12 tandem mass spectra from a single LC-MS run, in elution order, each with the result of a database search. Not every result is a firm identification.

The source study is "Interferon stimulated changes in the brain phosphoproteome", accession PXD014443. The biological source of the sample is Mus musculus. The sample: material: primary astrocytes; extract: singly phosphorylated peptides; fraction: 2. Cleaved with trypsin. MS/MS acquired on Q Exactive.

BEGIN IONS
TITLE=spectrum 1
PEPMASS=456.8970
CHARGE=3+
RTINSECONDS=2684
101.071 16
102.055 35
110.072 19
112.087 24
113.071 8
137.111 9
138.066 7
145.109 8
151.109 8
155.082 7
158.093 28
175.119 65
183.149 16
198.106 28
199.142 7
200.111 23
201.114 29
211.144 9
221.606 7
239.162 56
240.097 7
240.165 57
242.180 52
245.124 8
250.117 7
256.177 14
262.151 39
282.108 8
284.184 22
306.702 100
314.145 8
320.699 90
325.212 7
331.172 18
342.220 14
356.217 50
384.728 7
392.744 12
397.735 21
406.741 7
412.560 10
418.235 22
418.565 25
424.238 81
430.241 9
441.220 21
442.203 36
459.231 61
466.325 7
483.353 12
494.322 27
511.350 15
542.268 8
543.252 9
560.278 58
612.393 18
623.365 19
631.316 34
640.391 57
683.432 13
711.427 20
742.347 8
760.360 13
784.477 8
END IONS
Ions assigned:
y(1) +R	175.119
y(2) +S	262.151
b(1)²⁺ +(itraq4)-R	151.109
b(3) +PL	511.350
b(3)²⁺	256.177
b(4) +E	640.391
b(4)²⁺	320.699
b(5) +A	711.427
b(5)²⁺	356.217
b(6)²⁺ +T	406.741
y(1)-NH3	158.093
y(2)-NH3	245.124
y(3)-H3PO4	331.172
y(4)-H3PO4	459.231
y(5)-H3PO4	560.278
y(6)-H3PO4	631.316
y(7)-H3PO4	760.360
b(3)-NH3	494.322
b(4)-NH3	623.365
b(6)-H2O²⁺	397.735
a(3)	483.353
a(4)	612.393
a(5)	683.432
precursor-H3PO4³⁺	424.238
int. PL-CO	183.149
int. PL	211.144
imm. Q	101.071
imm. E	102.055
imm. R-NH3	112.087
cleaved tag	145.109
Leading candidate: (itraq4)-RPLEATQS(ph)SR [98%]

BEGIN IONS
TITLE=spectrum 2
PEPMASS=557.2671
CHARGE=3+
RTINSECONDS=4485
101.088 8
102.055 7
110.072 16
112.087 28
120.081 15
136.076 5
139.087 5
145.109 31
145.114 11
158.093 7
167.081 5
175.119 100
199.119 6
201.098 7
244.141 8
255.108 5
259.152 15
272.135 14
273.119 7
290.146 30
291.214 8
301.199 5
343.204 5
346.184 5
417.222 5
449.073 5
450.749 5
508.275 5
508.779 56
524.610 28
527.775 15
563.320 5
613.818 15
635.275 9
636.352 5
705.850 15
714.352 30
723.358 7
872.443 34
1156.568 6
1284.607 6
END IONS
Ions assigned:
y(1) +R	175.119
y(2) +D	290.146
b(1) +(itraq4)-N	259.152
b(2) +S	346.184
b(3) +A	417.222
y(1)-NH3	158.093
y(2)-H2O	272.135
y(2)-NH3	273.119
y(5)-H3PO4	635.275
y(7)-H3PO4²⁺	527.775
y(9)-H3PO4²⁺	613.818
precursor-H3PO4³⁺	524.610
imm. E	102.055
imm. R-NH3	112.087
imm. F	120.081
cleaved tag	145.109
Leading candidate: (itraq4)-NSATFK(itraq4)S(ph)FEDR [98%]

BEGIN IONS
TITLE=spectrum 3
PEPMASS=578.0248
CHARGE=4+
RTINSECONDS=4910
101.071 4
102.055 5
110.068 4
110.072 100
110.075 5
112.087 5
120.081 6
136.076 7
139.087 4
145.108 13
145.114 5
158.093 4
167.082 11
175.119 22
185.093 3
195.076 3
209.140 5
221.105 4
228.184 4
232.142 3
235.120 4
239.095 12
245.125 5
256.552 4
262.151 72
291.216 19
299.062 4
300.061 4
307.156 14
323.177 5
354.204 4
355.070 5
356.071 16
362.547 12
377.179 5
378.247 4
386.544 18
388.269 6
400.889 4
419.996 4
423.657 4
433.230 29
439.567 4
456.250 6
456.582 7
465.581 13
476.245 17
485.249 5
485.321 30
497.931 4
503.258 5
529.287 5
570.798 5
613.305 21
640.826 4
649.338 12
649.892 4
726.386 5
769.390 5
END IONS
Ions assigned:
y(1) +R	175.119
y(2) +S	262.151
y(3) +D	377.179
y(4) +V	476.245
y(5) +H	613.305
y(5)²⁺	307.156
y(6) +L	726.386
b(1) +(itraq4)-S	232.142
y(1)-NH3	158.093
y(2)-NH3	245.125
b(4)-H3PO4	503.258
imm. H	110.072
imm. R-NH3	112.087
cleaved tag	145.108
Leading candidate: (itraq4)-STST(ph)PNVHM(ox)VSTTLHVDSR [35%] or (itraq4)-STSTPNVHM(ox)VS(ph)TTLHVDSR [20%] or (itraq4)-STS(ph)TPNVHM(ox)VSTTLHVDSR [15%] or (itraq4)-STSTPNVHM(ox)VST(ph)TLHVDSR [10%] or something unlisted [20%]
The peaks do not settle the modification site.

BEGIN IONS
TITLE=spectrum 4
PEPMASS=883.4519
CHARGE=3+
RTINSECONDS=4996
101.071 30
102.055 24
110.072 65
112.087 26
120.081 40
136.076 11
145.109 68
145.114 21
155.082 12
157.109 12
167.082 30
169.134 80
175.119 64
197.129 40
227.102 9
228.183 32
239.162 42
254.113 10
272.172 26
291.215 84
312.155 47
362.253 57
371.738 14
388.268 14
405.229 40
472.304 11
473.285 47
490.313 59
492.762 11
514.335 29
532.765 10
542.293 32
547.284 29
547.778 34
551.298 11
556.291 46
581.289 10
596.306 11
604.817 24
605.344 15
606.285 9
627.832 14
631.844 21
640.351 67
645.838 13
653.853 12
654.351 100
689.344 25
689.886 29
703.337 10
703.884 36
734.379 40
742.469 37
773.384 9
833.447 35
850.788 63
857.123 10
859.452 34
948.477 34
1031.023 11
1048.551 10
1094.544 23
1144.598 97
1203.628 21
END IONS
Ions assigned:
y(1) +K(itraq4)	291.215
y(2) +A	362.253
y(3) +Q	490.313
y(4) +D	605.344
y(5) +E	734.379
y(6) +V	833.447
y(7) +D	948.477
y(9) +PV	1144.598
b(3) +(itraq4)-RGR	514.335
b(11)²⁺	703.337
y(3)-H2O	472.304
y(3)-NH3	473.285
b(6)-H3PO4²⁺	405.229
b(9)-H3PO4²⁺	556.291
b(10)-H3PO4²⁺	604.817
b(11)-H3PO4²⁺	654.351
b(12)-H3PO4²⁺	703.884
b(15)-H3PO4²⁺	859.452
b(18)-H3PO4²⁺	1031.023
precursor-H3PO4³⁺	850.788
int. PV-CO	169.134
int. PV	197.129
int. EP	227.102
int. PVD	312.155
imm. Q	101.071
imm. E	102.055
imm. R-NH3	112.087
cleaved tag	145.109
Leading candidate: (itraq4)-RGREPS(ph)SSQPVVPVDVEDQAK(itraq4) [85%] or (itraq4)-RGREPSSS(ph)QPVVPVDVEDQAK(itraq4) [5%]
The peaks do not settle the modification site.

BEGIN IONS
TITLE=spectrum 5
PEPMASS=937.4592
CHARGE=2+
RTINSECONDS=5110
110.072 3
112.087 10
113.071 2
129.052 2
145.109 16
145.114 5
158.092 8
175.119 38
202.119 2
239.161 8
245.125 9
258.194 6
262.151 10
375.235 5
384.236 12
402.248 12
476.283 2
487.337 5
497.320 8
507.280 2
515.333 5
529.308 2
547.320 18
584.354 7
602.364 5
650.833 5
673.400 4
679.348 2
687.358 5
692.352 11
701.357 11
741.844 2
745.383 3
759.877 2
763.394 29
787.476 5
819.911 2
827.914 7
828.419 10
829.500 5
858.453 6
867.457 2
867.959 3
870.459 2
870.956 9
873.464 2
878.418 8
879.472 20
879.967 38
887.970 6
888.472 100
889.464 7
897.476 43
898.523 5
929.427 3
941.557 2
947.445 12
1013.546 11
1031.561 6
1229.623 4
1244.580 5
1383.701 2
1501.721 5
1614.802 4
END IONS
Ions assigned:
y(1) +R	175.119
y(2) +S	262.151
y(3) +I	375.235
y(4) +T	476.283
y(5) +A	547.320
y(7) +SE	763.394
y(8) +D	878.418
b(1) +(itraq4)-L	258.194
b(3) +GS	402.248
b(4) +L	515.333
b(5) +S	602.364
b(6) +A	673.400
b(7) +R	829.500
y(1)-NH3	158.092
y(2)-NH3	245.125
y(5)-H2O	529.308
y(7)-H2O	745.383
y(9)-H3PO4	947.445
y(15)-H3PO4²⁺	759.877
b(3)-H2O	384.236
b(4)-H2O	497.320
b(5)-H2O	584.354
b(8)-H3PO4	898.523
b(9)-H3PO4	1013.546
b(9)-H3PO4²⁺	507.280
b(11)-H3PO4	1229.623
b(12)-H3PO4²⁺	650.833
b(13)-H3PO4²⁺	701.357
a(4)	487.337
precursor-H3PO4²⁺	888.472
imm. R-NH3	112.087
cleaved tag	145.109
Leading candidate: (itraq4)-LGSLSARS(ph)DSEATISR [99%]

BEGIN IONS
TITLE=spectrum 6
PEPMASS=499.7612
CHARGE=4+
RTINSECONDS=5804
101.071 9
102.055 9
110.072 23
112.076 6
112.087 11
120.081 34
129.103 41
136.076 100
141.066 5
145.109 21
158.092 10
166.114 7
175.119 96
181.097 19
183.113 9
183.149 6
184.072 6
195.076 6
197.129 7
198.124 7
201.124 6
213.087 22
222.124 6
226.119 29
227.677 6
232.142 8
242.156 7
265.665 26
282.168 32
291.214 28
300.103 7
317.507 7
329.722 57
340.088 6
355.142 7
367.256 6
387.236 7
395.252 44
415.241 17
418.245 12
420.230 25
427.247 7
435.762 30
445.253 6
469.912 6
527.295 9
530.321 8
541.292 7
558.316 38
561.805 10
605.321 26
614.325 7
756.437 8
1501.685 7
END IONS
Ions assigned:
y(1) +R	175.119
y(2)²⁺ +R	166.114
y(5)²⁺ +LIT	329.722
y(6)²⁺ +D	387.236
y(7)²⁺ +P	435.762
b(1) +(itraq4)-H	282.168
b(2) +L	395.252
b(3) +Y	558.316
y(1)-NH3	158.092
y(3)-NH3	415.241
y(6)-NH3	756.437
y(7)-NH3²⁺	427.247
y(9)-H3PO4²⁺	527.295
y(11)-H3PO4²⁺	614.325
a(2)	367.256
a(3)	530.321
int. IS-H2O	183.113
int. IS	201.124
int. PD	213.087
imm. H	110.072
imm. R-NH3	112.087
imm. Y	136.076
cleaved tag	145.109
Leading candidate: (itraq4)-HLYISSS(ph)NPDLITRR [60%] or (itraq4)-HLYIS(ph)SSNPDLITRR [20%] or (itraq4)-HLYISS(ph)SNPDLITRR [15%]
The peaks do not settle the modification site.

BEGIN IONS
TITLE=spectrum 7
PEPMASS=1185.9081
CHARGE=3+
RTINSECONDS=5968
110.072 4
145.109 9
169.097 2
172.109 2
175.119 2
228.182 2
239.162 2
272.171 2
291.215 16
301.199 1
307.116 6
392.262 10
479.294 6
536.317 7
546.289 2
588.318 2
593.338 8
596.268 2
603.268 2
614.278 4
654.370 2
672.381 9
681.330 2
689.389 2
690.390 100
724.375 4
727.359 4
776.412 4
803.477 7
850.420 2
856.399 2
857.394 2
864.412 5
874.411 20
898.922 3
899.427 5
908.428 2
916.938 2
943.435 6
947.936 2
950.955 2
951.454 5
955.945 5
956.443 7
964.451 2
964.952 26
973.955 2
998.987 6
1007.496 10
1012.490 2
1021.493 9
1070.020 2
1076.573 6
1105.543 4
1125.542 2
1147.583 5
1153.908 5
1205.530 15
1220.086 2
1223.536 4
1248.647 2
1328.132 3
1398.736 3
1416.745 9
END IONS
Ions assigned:
y(1) +K(itraq4)	291.215
y(2) +T	392.262
y(3) +S	479.294
y(4) +G	536.317
y(5) +G	593.338
y(6) +P	690.390
y(7) +I	803.477
y(10) +GSE	1076.573
y(12) +TA	1248.647
y(14) +PA	1416.745
b(6)	874.411
y(6)-H2O	672.381
y(14)-H2O	1398.736
b(6)-H2O	856.399
b(6)-NH3	857.394
b(7)-H3PO4	943.435
b(9)-H3PO4	1205.530
b(9)-H3PO4²⁺	603.268
b(12)-H3PO4²⁺	864.412
b(14)-H3PO4²⁺	964.952
b(15)-H3PO4²⁺	1021.493
b(16)-H3PO4²⁺	1070.020
b(17)-H3PO4²⁺	1105.543
b(20)-H3PO4²⁺	1220.086
b(22)-H3PO4²⁺	1328.132
int. PA	169.097
cleaved tag	145.109
Leading candidate: (itraq4)-SQNREDS(ph)FDYSK(itraq4)SNLPATAGSEIPGGSTK(itraq4) [90%] or (itraq4)-SQNREDSFDYS(ph)K(itraq4)SNLPATAGSEIPGGSTK(itraq4) [5%]
The peaks do not settle the modification site.

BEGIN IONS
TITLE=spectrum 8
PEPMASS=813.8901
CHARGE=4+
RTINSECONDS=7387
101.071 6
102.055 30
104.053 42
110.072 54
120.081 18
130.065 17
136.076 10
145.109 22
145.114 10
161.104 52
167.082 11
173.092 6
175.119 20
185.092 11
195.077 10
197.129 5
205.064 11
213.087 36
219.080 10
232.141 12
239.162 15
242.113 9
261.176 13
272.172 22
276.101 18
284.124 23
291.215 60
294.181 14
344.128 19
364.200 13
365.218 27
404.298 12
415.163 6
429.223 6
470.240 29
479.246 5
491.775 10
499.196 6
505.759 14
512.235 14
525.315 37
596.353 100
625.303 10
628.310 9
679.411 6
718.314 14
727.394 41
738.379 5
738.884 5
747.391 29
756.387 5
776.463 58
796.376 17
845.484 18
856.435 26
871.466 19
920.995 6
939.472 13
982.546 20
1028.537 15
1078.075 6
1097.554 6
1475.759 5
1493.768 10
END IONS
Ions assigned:
y(1) +K(itraq4)	291.215
y(2) +L	404.298
y(5) +SST	679.411
y(6) +P	776.463
y(13)²⁺	796.376
b(1) +(itraq4)-S	232.141
b(4) +PPV	525.315
b(5) +A	596.353
b(6) +M	727.394
b(7) +E	856.435
y(7)-H3PO4	845.484
y(8)-H3PO4	982.546
y(8)-H3PO4²⁺	491.775
y(13)-H3PO4	1493.768
y(13)-H3PO4²⁺	747.391
b(8)-H2O	939.472
int. PS-H2O	167.082
int. TA	173.092
int. PS	185.092
int. PV	197.129
int. GM(ox)	205.064
int. PD	213.087
int. M(ox)A	219.080
int. GM(ox)A	276.101
int. PDA	284.124
int. PPV	294.181
int. PPVA	365.218
int. PDALD	512.235
int. PPVAME	625.303
imm. E	102.055
imm. M	104.053
imm. H	110.072
cleaved tag	145.109
Leading candidate: (itraq4)-SPPVAMETASTGM(ox)AAVPDALDHS(ph)PSSTLK(itraq4) [90%]

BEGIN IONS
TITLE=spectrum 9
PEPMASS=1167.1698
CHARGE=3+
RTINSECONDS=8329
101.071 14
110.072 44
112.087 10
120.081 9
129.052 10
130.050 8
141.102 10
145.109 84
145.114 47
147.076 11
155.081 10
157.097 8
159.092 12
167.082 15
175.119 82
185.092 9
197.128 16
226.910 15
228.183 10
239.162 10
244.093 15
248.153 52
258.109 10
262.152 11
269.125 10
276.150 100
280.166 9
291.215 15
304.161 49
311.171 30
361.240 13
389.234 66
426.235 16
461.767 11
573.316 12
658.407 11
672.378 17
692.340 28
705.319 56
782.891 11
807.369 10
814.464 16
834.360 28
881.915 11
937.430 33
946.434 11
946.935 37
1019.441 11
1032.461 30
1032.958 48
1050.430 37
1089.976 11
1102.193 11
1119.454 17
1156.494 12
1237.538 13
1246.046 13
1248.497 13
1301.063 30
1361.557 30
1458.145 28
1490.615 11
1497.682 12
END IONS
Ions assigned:
y(1) +R	175.119
y(2) +E	304.161
y(7)	705.319
y(8) +E	834.360
y(10) +SE	1050.430
b(1) +(itraq4)-M	276.150
b(2) +L	389.234
b(4) +PS	573.316
b(6) +LQ	814.464
y(11)-H3PO4	1119.454
y(12)-H3PO4	1248.497
y(14)-H3PO4	1490.615
y(15)-H3PO4²⁺	881.915
y(16)-H3PO4²⁺	946.434
y(18)-H3PO4²⁺	1032.461
y(19)-H3PO4²⁺	1089.976
a(1)	248.153
a(2)	361.240
int. PS-CO	157.097
int. PS-H2O	167.082
int. PS	185.092
int. EGG	244.093
int. QE	258.109
int. PSLQ	426.235
imm. Q	101.071
imm. R-NH3	112.087
cleaved tag	145.109
y(18)-H3PO4²⁺ isotope	1032.958
Leading candidate: (itraq4)-MLPSLQES(ph)LDGDEK(itraq4)ELES(ph)SEEGGSAEER [90%] or (itraq4)-MLPSLQES(ph)LDGDEK(itraq4)ELESS(ph)EEGGSAEER [10%]
The peaks do not settle the modification site.

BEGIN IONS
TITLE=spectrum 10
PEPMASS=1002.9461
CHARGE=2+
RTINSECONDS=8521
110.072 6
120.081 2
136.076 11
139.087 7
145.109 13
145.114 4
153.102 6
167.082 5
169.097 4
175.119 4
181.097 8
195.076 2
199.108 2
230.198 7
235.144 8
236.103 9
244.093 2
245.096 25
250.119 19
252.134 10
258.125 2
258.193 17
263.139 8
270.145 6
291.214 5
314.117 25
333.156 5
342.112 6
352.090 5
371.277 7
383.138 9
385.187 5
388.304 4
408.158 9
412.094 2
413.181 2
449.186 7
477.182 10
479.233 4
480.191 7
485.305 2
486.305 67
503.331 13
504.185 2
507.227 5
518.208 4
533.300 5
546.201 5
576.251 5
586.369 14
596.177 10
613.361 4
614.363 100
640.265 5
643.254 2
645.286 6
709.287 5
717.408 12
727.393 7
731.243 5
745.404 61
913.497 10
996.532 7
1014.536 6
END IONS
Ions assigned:
y(5)	640.265
b(1) +(itraq4)-I	258.193
b(2) +L	371.277
b(3) +D	486.305
b(4) +Q	614.363
b(5) +M	745.404
b(7) +PA	913.497
b(8) +T	1014.536
y(6)-H3PO4	709.287
b(5)-H2O	727.393
b(8)-H2O	996.532
a(1)	230.198
a(4)	586.369
a(5)	717.408
int. PA	169.097
int. TP-H2O	181.097
int. TP	199.108
int. YV-CO	235.144
int. DQ	244.093
int. PM(ox)	245.096
int. PAT-H2O	252.134
int. YV	263.139
int. PAT	270.145
int. PSS(ph)	352.090
int. PM(ox)Y	408.158
int. S(ph)PM(ox)	412.094
int. PM(ox)YV	507.227
int. PSS(ph)PM(ox)	596.177
imm. Y	136.076
cleaved tag	145.109
Leading candidate: (itraq4)-ILDQMPATPSS(ph)PM(ox)YVD [90%] or (itraq4)-ILDQMPATPS(ph)SPM(ox)YVD [5%]
The peaks do not settle the modification site.

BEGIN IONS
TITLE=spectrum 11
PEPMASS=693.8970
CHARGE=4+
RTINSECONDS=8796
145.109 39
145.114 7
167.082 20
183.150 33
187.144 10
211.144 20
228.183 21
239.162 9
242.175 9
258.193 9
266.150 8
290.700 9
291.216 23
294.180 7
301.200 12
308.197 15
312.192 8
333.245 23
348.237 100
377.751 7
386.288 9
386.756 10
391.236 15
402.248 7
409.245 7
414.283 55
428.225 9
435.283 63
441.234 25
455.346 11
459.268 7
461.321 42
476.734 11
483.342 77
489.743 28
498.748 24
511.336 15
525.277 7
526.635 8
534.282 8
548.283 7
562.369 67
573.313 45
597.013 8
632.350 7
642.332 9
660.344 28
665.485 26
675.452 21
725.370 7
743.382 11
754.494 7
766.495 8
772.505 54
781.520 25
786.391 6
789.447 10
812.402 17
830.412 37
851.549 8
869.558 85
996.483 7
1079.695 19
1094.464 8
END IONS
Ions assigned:
y(1) +K(itraq4)	291.216
y(2) +G	348.237
y(3) +L	461.321
y(4) +T	562.369
y(5) +L	675.452
y(6) +P	772.505
y(6)²⁺	386.756
y(7) +P	869.558
y(7)²⁺	435.283
y(9) +PL	1079.695
y(12)²⁺ +PLK(itraq4)	781.520
b(1) +(itraq4)-I	258.193
b(3) +GS	402.248
b(4) +G	459.268
b(5) +N	573.313
b(6) +S	660.344
y(6)-H2O	754.494
y(6)-H2O²⁺	377.751
y(7)-H2O	851.549
b(6)-H2O	642.332
b(7)-H2O	743.382
b(8)-H3PO4	830.412
b(10)-H2O	1094.464
a(6)	632.350
int. PL-CO	183.150
int. PL	211.144
int. PLT-H2O	294.180
int. PLP	308.197
int. PLT	312.192
int. LK(itraq4)	386.288
int. PPLT	409.245
int. PLK(itraq4)	483.342
int. PSVPLK(itraq4)	766.495
cleaved tag	145.109
Leading candidate: (itraq4)-IGSGNSTS(ph)PSVPLK(itraq4)PLPPLTLGK(itraq4) [80%] or (itraq4)-IGSGNST(ph)SPSVPLK(itraq4)PLPPLTLGK(itraq4) [10%]
The peaks do not settle the modification site.

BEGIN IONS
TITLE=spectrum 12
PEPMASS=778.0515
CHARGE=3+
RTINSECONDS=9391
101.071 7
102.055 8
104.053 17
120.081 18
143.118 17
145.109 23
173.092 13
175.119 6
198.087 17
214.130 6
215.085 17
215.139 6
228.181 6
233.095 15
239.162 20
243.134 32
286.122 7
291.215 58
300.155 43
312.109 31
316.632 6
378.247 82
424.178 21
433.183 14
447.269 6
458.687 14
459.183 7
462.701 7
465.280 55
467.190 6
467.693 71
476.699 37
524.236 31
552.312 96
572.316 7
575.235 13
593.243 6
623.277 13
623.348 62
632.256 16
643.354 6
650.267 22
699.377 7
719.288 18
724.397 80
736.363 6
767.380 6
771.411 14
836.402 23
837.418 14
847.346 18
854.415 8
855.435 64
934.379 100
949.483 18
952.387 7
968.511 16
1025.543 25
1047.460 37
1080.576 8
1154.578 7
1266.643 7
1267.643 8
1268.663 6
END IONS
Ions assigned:
y(1) +K(itraq4)	291.215
y(2) +S	378.247
y(3) +S	465.280
y(4) +S	552.312
y(5) +A	623.348
y(6) +T	724.397
y(7) +M	855.435
y(8) +I	968.511
y(9) +G	1025.543
y(10) +E	1154.578
b(1) +(itraq4)-S(ph)	312.109
b(4) +PPS	593.243
b(5) +G	650.267
b(8) +SQS	952.387
y(3)-H2O	447.269
y(7)-H2O	837.418
b(4)-H2O	575.235
b(5)-H2O	632.256
b(6)-H2O	719.288
b(7)-H3PO4	767.380
b(7)-H2O	847.346
b(8)-H3PO4	854.415
b(8)-H2O	934.379
b(9)-H2O	1047.460
b(10)-H3PO4	1080.576
b(12)-H3PO4	1266.643
int. TA	173.092
int. MT-H2O	215.085
int. LE-CO	215.139
int. MT	233.095
int. LE	243.134
int. LEG	300.155
imm. Q	101.071
imm. E	102.055
imm. M	104.053
cleaved tag	145.109
b(12)-H3PO4 isotope	1267.643
Leading candidate: (itraq4)-S(ph)PPSGSQSLLEGIMTASSSK(itraq4) [99%]